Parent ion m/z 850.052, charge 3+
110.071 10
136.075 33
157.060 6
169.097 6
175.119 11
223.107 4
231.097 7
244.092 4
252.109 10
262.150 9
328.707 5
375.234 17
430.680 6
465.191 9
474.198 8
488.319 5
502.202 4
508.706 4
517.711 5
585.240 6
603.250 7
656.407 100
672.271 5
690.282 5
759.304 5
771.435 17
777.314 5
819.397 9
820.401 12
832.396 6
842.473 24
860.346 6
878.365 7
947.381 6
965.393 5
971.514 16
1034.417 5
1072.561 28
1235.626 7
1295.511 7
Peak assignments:
- 175.119: y1
- 262.150: y2
- 375.234: y3
- 488.319: y4
- 656.407: y6
- 328.707: y6++
- 771.435: y7
- 842.473: y8
- 971.514: y9
- 1072.561: y10
- 1235.626: y11
- 252.109: b2
- 502.202: b4
- 603.250: b5
- 690.282: b6
- 777.314: b7
- 878.365: b8
- 965.393: b9
- 585.240: b5-H2O
- 672.271: b6-H2O
- 759.304: b7-H2O
- 860.346: b8-H2O
- 430.680: b8-H2O++
- 947.381: b9-H2O
- 474.198: b9-H2O++
- 1034.417: b10-H2O
- 517.711: b10-H2O++
- 1295.511: b13-H2O
- 169.097: int(PA)
- 231.097: int(TE)
- 110.071: imm H
- 136.075: imm Y
Best hit: HNSYTSSTSSSSSYTEADPAILSR 99%
Taxon: Drosophila melanogaster | Measured neutral mass: 2547.134 Da

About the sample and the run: Biological source: Drosophila melanogaster. The protein sample was treated with trypsin for digestion. Precursors were fragmented using HCD; instrument: Q Exactive.